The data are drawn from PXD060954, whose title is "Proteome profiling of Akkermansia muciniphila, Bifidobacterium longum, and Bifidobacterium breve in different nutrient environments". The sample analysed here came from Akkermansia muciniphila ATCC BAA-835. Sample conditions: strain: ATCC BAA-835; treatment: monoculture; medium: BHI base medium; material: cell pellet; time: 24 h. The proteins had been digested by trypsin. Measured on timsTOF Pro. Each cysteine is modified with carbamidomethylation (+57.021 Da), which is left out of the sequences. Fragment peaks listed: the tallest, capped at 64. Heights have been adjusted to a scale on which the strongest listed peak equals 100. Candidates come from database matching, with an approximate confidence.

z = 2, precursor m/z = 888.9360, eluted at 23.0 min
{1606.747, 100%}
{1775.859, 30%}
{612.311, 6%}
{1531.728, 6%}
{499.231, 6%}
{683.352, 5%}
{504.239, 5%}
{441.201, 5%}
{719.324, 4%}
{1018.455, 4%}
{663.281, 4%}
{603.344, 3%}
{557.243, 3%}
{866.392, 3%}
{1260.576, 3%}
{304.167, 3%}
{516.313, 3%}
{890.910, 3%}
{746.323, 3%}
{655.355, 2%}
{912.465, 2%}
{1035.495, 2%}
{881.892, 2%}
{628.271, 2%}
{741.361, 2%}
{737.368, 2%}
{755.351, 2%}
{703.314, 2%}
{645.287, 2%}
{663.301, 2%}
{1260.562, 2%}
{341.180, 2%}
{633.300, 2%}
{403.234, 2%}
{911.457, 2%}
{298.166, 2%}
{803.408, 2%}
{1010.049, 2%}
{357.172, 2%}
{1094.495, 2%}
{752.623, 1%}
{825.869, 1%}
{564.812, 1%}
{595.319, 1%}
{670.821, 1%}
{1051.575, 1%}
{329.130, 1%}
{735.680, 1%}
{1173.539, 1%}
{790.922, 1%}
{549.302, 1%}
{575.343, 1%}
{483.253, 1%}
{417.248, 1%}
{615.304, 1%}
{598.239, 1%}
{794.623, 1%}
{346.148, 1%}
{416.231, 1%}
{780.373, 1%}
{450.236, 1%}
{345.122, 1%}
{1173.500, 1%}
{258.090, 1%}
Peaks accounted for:
mz,ion
504.239,y6
719.324,y8
866.392,y9
1094.495,y11
755.351,y15²⁺
1606.747,y16
499.231,b5
612.311,b6
683.352,b7
911.457,b9
780.373,b8-H2O
655.355,a7
258.090,int(PC)
628.271,int(PCAIAD)
Shortlist: {"GIPCAIADIFSQGGEGGK": "high"}
Modifications: only the fixed ones
Calculated monoisotopic mass: 1775.8512 Da
Intensity explained: 53%
Bond coverage: 8 of 17
Source protein: Formate--tetrahydrofolate ligase (fhs, B2UN63)
Taxon: Akkermansia muciniphila
Precursor neutral mass: 1775.857 Da